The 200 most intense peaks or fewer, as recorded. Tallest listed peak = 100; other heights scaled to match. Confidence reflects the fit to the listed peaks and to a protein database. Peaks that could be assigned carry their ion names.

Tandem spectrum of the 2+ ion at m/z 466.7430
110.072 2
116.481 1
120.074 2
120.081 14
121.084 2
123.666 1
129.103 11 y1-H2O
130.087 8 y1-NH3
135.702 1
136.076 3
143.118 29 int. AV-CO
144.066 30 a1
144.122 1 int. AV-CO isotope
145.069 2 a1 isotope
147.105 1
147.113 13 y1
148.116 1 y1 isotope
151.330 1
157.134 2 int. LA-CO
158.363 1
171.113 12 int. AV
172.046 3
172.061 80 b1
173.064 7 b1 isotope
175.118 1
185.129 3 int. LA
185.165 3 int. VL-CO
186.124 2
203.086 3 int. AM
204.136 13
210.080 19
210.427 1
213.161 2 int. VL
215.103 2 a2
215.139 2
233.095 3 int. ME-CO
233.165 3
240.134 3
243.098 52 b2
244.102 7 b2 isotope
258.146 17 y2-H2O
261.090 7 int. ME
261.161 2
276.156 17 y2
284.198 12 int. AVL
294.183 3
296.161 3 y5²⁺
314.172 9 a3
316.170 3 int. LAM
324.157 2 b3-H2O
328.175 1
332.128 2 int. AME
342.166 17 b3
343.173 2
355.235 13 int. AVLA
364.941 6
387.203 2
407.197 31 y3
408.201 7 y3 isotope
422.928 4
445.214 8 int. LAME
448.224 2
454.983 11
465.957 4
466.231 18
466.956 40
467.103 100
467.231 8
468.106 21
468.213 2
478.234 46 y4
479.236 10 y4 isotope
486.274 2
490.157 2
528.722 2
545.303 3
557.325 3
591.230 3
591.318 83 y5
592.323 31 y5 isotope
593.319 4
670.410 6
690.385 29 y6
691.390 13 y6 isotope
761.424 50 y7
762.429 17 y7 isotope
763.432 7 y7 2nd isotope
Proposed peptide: [+42.0106]-EAVLAMEK
Posterior probability: 0.99
PTMs: acetylation on the N-terminus; Calculated monoisotopic mass: 931.4685 Da; Mass error: +3.2 ppm; Matched intensity: 68%; Bond coverage: 7 of 7; Source protein: GTP-binding protein Rit1 (RIT1, Q92963); Protein positions: 188-195; Organism: Homo sapiens; Measured neutral mass: 931.471 Da; Order not fixed by the main ion series: none

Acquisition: The specimen is from Homo sapiens. The proteins had been digested by trypsin. Precursor fragmentation: HCD.